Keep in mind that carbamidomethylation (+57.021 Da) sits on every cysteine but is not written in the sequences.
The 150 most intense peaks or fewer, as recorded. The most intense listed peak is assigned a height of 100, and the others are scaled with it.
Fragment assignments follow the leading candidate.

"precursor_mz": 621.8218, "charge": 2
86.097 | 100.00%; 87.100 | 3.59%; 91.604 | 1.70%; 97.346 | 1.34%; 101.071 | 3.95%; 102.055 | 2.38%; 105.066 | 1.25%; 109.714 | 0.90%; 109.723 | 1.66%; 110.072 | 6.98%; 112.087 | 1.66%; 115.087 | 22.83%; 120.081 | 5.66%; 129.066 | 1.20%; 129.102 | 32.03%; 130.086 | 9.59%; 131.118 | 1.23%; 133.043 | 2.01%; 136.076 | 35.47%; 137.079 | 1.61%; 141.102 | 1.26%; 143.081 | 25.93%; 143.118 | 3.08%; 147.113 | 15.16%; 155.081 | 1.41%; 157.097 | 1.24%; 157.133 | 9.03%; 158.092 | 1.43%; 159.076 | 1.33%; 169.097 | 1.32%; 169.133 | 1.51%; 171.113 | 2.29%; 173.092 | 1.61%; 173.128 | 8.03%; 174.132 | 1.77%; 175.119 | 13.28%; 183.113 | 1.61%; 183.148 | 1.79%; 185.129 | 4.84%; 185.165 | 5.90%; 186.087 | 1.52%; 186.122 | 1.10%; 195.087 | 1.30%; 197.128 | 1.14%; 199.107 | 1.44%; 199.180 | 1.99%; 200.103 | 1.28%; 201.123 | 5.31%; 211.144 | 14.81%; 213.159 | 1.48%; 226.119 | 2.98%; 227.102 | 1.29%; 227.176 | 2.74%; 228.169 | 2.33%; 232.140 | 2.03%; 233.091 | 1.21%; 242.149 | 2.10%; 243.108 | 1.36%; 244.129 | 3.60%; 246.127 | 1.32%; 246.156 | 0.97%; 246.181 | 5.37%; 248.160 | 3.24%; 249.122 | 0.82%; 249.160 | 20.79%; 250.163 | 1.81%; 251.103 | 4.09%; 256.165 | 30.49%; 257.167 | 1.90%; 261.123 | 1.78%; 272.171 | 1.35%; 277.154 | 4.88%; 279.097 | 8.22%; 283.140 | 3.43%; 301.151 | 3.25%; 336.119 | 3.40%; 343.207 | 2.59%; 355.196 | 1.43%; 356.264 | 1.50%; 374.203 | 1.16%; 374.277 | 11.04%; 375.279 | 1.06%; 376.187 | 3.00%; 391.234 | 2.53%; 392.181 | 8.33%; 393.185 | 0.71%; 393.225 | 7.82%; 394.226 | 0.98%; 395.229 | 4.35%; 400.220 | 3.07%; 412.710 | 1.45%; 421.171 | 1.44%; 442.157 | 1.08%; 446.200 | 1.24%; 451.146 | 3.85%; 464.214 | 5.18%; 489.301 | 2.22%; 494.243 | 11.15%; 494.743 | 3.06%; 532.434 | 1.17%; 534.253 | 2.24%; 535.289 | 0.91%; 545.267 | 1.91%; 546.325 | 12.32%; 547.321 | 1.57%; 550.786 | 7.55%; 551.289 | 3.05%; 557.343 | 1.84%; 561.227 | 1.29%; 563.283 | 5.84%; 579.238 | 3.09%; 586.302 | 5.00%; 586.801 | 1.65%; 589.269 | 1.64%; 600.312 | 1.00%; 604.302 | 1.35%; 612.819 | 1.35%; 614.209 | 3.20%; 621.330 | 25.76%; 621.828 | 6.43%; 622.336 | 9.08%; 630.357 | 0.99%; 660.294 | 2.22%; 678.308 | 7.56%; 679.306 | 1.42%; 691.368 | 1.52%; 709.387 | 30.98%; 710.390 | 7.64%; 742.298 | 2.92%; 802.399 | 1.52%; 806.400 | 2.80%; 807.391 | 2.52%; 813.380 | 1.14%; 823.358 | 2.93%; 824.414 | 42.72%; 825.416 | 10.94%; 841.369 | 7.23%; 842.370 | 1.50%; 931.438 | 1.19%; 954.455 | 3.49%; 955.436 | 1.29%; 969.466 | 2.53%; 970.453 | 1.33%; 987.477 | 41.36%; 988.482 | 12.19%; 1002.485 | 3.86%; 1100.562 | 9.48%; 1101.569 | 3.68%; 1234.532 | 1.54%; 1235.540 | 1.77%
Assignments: 86.10 = Imm-L/I; 87.10 = Imm-L/I isotope; 115.09 = a2; 129.10 = y1-H2O; 130.09 = y1-NH3; 136.08 = Imm-Y; 137.08 = Imm-Y isotope; 143.08 = b2; 147.11 = y1; 157.13 = int. AL-CO; 185.13 = int. AL; 228.17 = a3; 244.13 = int. DK; 246.18 = y2; 249.16 = int. LY-CO; 250.16 = int. LY-CO isotope; 251.10 = int. YD-CO; 256.17 = b3; 257.17 = b3 isotope; 277.15 = int. LY; 279.10 = int. YD; 301.15 = int. GDK; 336.12 = int. DYG; 355.20 = y6^2; 356.26 = y3-H2O; 374.28 = y3; 375.28 = y3 isotope; 392.18 = int. LYD; 393.19 = int. LYD isotope; 400.22 = int. GDKV; 412.71 = y7^2; 442.16 = int. YDY; 451.15 = int. DYGD; 464.21 = int. YGDK; 489.30 = y4; 494.24 = y8^2; 494.74 = y8^2 isotope; 534.25 = b5; 546.33 = y5; 550.79 = y9^2; 551.29 = y9^2 isotope; 586.30 = y10^2; 586.80 = y10^2 isotope; 612.82 = precursor-H2O^2; 709.39 = y6; 710.39 = y6 isotope; 806.40 = y7-H2O; 807.39 = y7-NH3; 824.41 = y7; 825.42 = y7 isotope; 969.47 = y8-H2O; 970.45 = y8-NH3; 987.48 = y8; 988.48 = y8 isotope; 1100.56 = y9; 1101.57 = y9 isotope
Rank 1: AALYDYGDKVK [99%]
Modified residues: none | Molecular formula: C57H87N13O18 | Calculated monoisotopic mass: 1241.6292 Da | Explained intensity: 69% | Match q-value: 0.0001 | Neutral mass: 1241.629 Da

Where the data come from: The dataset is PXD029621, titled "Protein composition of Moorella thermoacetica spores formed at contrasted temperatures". The material is from Moorella thermoacetica ATCC 39073. Spores lysed by bead beating, proteins given a short SDS-PAGE migration and in-gel trypsin digestion; nanoLC C18 75-min gradient on a Q Exactive Plus, data-dependent HCD, label-free spectral counting. Recorded for this sample: strain: ATCC 39073; material: spores; treatment: sporulation at 55 °C; medium: meat liver agar; extract: total spore protein extract. Protein cleavage by trypsin. Instrument = Exactive Plus; fragmentation = HCD.